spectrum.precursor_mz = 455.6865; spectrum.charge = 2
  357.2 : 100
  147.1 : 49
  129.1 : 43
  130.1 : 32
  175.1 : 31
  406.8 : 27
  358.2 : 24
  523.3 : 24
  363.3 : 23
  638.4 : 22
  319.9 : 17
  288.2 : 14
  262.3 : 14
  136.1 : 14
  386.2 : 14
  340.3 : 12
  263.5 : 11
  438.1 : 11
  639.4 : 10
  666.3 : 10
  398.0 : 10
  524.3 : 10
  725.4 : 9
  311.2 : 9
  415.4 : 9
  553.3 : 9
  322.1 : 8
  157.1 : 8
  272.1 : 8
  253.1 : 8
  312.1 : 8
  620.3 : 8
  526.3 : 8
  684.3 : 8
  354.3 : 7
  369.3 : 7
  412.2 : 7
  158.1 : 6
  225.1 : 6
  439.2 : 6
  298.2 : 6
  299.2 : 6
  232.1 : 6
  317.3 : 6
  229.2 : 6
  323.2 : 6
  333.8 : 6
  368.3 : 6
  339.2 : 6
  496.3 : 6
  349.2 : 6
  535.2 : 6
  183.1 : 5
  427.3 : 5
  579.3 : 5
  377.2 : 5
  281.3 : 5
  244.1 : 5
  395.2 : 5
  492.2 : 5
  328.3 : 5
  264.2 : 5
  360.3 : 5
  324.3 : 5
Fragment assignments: y1-H2O at 129.1 | y1 or a2 at 147.1 | b2-H2O at 157.1 | b2 at 175.1 | y5-H3PO4++ or a3 at 262.3 | b3-H2O at 272.1 | y5++ at 311.2 | y3 at 317.3 | y6-H3PO4++ at 319.9 | y7-H3PO4++ at 363.3 | y4-H3PO4 at 386.2 | precursor-H3PO4++ at 406.8 | b4 at 427.3 | b5-H3PO4 at 496.3 | y5-H3PO4 at 523.3 | y5-H3PO4 M+1 at 524.3 | b6-H3PO4 at 553.3 | y6-H3PO4 at 638.4 | y6-H3PO4 M+1 at 639.4 | b7-H3PO4 at 666.3 | y7-H3PO4 at 725.4
Suggested sequence: SSDHS[+79.9663]GLK (high)
Elemental formula: C33H56N11O17P
Calculated monoisotopic mass: 909.3593 Da
Precursor mass error: -1.0 ppm
Cleavages seen: 4 of 7
Protein match: Hepatoma-derived growth factor-related protein 2 (Hdgfl2, Q3UMU9)
Residues: 149-156

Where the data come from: The material is from Mus musculus. Source instrument: Orbitrap Fusion Lumos. Fragment masses are of low resolution, good to about 0.5 m/z.